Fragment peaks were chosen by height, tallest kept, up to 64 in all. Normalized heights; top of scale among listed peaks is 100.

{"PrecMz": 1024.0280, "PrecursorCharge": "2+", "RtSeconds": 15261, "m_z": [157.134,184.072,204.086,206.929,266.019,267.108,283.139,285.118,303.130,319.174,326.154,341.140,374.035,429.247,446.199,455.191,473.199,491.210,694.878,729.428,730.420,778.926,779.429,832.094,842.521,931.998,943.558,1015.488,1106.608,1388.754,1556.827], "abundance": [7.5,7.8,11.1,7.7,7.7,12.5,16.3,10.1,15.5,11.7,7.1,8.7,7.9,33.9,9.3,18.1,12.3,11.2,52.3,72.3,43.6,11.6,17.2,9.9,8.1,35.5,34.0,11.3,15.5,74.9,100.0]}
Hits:
#1 STNSTPAPNAYTLPSLLGSR	good
Modified residues: none
Formula: C88H143N25O31
Error: +1.6 ppm
Share of listed intensity explained: 66%
Backbone bonds with an ion: 8 of 19
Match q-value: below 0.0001
Protein match: Uncharacterized protein (TRIADDRAFT_33050, B3SC03)
Location: 120-139
Labelled peaks: 283.139: int(APN), 285.118: b_3-H2O, 303.130: b_3, 319.174: y_3, 473.199: b_5-H2O, 491.210: b_5, 694.878: y_13++, 729.428: y_7, 778.926: y_15++, 779.429: y_15++ isotope, 842.521: y_8, 943.558: y_9, 1106.608: y_10, 1388.754: y_13, 1556.827: y_15

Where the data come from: Sample organism: Trichoplax sp. H2. The sample: material: whole animals. Proteins were digested with trypsin. The fragmentation method was HCD, and the measurements were made on Q Exactive.